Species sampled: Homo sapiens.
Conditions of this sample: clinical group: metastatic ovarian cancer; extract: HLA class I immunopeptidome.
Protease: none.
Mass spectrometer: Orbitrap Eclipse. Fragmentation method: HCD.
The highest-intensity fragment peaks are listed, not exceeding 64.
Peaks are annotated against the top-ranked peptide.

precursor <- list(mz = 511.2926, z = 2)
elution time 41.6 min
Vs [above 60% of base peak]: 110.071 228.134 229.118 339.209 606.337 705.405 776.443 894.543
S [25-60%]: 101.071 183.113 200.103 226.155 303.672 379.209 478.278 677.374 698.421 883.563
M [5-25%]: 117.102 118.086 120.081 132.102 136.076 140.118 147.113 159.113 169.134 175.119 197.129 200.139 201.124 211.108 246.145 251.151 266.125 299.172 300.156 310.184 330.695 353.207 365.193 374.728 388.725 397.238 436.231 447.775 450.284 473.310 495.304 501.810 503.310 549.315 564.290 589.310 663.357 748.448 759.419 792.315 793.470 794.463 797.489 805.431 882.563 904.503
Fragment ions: 118.086 y1 +V | 246.145 y2 +Q | 228.134 b2 +VQ | 478.278 b4 +IH | 606.337 b5 +Q | 303.672 b5^2+ | 705.405 b6 +V | 353.207 b6^2+ | 776.443 b7 +A | 388.725 b7^2+ | 904.503 b8 +Q | 229.118 y2-17 | 299.172 y3-18 | 300.156 y3-17 | 211.108 b2-17 | 589.310 b5-17 | 759.419 b7-17 | 200.139 a2 | 450.284 a4 | 748.448 a7 | 200.103 int. AQ | 251.151 int. IH | 266.125 int. HQ | 365.193 int. HQV | 379.209 int. QIH | 436.231 int. HQVA | 101.071 Imm-Q | 110.071 Imm-H
Candidate: VQIHQVAQV (confident, 99%)
Modified residues: none
Chemical formula: C45H76N14O13
Precursor error: -1.0 ppm
Intensity explained: 56%
Bonds covered: 6 of 8
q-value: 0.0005
Protein match: Latent-transforming growth factor beta-binding protein 2 (LTBP2, Q14767)
Position in protein: 486-494
Precursor neutral mass: 1020.571 Da
Stretches of unproven order: V1-Q2, I3-H4